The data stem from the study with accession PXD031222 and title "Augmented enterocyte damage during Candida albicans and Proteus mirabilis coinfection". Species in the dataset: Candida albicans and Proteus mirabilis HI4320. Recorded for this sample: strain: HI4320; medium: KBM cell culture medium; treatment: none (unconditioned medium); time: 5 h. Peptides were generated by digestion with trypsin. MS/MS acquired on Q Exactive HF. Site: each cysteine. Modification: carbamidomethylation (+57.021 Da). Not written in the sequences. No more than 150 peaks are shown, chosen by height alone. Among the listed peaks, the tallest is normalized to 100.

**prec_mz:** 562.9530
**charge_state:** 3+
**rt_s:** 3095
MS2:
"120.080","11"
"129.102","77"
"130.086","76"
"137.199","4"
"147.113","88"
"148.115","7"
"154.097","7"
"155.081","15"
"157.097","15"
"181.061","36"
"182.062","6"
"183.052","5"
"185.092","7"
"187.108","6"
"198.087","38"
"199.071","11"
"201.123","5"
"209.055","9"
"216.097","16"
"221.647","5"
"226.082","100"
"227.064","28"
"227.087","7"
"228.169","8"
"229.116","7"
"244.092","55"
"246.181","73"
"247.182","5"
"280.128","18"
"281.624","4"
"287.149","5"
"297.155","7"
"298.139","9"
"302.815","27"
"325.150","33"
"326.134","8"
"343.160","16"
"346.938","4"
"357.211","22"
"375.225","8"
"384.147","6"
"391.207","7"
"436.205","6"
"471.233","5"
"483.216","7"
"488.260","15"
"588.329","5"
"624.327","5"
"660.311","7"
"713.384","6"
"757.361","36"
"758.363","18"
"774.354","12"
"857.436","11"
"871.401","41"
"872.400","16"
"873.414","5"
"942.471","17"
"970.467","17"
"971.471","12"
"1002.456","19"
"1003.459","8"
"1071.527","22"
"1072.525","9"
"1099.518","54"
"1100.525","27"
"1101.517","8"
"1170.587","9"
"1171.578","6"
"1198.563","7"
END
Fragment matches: y1 (147.11), y2 (246.18), y3 (375.23), y5 (588.33), y8 (857.44), y11^2 (624.33), b2 (244.09), b3 (343.16), b10 (1099.52), y1-H2O (129.10), y1-NH3 (130.09), y2-H2O (228.17), y3-H2O (357.21), y13-H2O^2 (713.38), b2-H2O (226.08), b2-NH3 (227.06), b3-H2O (325.15), b3-NH3 (326.13), a2 (216.10), a10 (1071.53), internal PG (155.08), internal PS-CO (157.10), internal PS (185.09), internal VE-CO (201.12), internal VE (229.12), internal SFR (391.21), internal PGDNV (483.22), internal PSFR (488.26), immonium F (120.08), y1 isotope (148.12), b2-H2O isotope (227.09), y2 isotope (247.18), a10 isotope (1072.53), b10 isotope (1100.53)
Likeliest peptide: QDVPSFRPGDNVEVK
Confidence in the match: very high, 99%
Chemical formula: C73H115N21O25; Monoisotopic mass: 1685.8373 Da; Precursor error: -0.1 ppm; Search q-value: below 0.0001; Protein: Large ribosomal subunit protein bL19 (rplS, B4EUW7); Location: 15-29; Protein's organism: Proteus mirabilis